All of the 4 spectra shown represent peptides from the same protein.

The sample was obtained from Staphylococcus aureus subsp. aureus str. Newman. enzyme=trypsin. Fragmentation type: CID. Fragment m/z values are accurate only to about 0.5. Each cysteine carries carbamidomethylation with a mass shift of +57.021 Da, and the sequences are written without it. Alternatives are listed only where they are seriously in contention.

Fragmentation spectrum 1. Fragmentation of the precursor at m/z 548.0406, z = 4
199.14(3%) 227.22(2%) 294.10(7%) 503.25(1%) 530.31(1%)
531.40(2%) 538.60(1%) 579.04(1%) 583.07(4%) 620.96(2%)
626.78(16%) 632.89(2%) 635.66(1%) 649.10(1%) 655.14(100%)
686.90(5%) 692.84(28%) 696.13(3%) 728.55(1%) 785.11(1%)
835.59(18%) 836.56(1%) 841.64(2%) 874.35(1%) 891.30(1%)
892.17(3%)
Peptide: LLTDAYKDLLKEYDVDFK (0.99)
Identified fragments: 199.14: a2 | 227.22: b2 | 294.10: y2 | 583.07: y14 3+ | 632.89: b16 3+ | 655.14: y16 3+ | 692.84: y11 2+ or y17 3+ | 841.64: b14 2+

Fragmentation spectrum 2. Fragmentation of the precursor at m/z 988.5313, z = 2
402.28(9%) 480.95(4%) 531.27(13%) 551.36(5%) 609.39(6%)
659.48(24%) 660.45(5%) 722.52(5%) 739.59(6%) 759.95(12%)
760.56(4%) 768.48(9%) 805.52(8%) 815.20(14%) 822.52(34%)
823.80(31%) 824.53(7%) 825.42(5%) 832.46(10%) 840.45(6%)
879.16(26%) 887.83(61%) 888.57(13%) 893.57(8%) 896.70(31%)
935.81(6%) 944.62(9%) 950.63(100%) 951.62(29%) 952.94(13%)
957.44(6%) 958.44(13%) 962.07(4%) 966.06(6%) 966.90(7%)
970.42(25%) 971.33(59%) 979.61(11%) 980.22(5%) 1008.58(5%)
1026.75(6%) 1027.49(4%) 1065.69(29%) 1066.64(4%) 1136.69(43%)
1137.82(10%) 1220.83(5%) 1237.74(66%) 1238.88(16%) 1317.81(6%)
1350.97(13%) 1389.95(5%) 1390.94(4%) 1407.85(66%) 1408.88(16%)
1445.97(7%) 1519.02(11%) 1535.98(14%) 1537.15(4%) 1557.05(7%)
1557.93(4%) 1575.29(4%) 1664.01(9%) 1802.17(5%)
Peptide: ALQQQGLTADKYKENLR (0.99)
Identified fragments: 402.28: y3 | 531.27: y4 | 551.36: b5-H2O | 609.39: b6-NH3 | 659.48: y5 | 660.45: y5 isotope | 722.52: b7-NH3 | 739.59: b7 | 768.48: y13 2+ | 805.52: y6-NH3 | 822.52: y6 | 823.80: y14-H2O 2+ | 832.46: y14 2+ | 840.45: b8 | 887.83: y15-H2O 2+ | 893.57: b9-H2O | 896.70: y15 2+ | 950.63: y7 | 951.62: y7 isotope | 979.61: precursor-H2O 2+ | 1008.58: b10-H2O | 1026.75: b10 | 1065.69: y8 | 1066.64: y8 isotope | 1136.69: y9 | 1137.82: y9 isotope | 1220.83: y10-NH3 | 1237.74: y10 | 1238.88: y10 isotope | 1317.81: b12 | 1350.97: y11 | 1389.95: y12-H2O | 1390.94: y12-H2O isotope | 1407.85: y12 | 1408.88: y12 isotope | 1445.97: b13 | 1535.98: y13 | 1537.15: y13 isotope | 1664.01: y14 | 1802.17: b16

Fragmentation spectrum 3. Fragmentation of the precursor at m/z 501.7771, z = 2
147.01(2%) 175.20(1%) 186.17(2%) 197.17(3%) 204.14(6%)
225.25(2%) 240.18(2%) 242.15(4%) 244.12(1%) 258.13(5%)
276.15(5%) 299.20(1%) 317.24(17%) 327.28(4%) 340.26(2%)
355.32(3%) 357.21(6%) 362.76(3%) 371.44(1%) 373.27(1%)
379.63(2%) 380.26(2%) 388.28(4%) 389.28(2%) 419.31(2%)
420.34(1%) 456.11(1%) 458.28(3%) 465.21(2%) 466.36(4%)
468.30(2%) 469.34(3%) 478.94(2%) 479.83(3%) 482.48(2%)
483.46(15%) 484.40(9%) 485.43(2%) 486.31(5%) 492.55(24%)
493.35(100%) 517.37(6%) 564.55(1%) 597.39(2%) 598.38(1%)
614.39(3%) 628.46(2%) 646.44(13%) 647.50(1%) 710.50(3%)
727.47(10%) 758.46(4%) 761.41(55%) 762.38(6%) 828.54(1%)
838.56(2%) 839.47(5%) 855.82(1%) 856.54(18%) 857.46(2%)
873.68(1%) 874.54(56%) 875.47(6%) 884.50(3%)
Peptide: KIDEQIEK (0.99)
Identified fragments: 225.25: b2-NH3 | 242.15: b2 | 258.13: y2-H2O | 276.15: y2 | 357.21: b3 | 389.28: y3 | 458.28: a4 | 469.34: b4-NH3 | 486.31: b4 | 492.55: precursor-H2O 2+ | 517.37: y4 | 597.39: b5-NH3 | 614.39: b5 | 628.46: y5-H2O | 646.44: y5 | 647.50: y5 isotope | 710.50: b6-NH3 | 727.47: b6 | 761.41: y6 | 762.38: y6 isotope | 839.47: b7-NH3 | 856.54: b7 | 874.54: y7 | 875.47: y7 isotope

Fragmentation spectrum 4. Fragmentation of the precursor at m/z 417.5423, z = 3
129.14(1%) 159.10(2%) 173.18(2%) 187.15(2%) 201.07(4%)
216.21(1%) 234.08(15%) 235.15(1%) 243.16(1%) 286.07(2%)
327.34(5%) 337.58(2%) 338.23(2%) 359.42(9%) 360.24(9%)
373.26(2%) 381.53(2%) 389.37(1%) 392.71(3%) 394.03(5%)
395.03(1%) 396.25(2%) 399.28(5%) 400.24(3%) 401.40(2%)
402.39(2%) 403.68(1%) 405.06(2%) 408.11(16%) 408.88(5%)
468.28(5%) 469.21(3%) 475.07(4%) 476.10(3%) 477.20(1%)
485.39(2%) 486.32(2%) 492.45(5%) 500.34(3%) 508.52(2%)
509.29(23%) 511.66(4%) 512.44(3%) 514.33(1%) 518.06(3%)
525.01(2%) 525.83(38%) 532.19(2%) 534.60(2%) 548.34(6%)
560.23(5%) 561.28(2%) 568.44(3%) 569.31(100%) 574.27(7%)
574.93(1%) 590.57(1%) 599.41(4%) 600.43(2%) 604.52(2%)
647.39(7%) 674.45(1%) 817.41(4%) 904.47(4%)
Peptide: ISDSEIKEDSK (0.99)
Identified fragments: 173.18: a2 | 201.07: b2 | 234.08: y2 | 468.28: y8 2+ | 509.29: b9 2+ | 525.83: y9 2+ | 532.19: b5 | 569.31: y10 2+

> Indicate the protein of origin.
Foldase protein PrsA (prsA, A6QI23).

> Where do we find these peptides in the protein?
KIDEQIEK (80-87), ALQQQGLTADKYKENLR (101-117), ISDSEIKEDSK (132-142), LLTDAYKDLLKEYDVDFK (271-288).

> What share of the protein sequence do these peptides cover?
The peptides cover 54 of the 320 residues, i.e. 17%.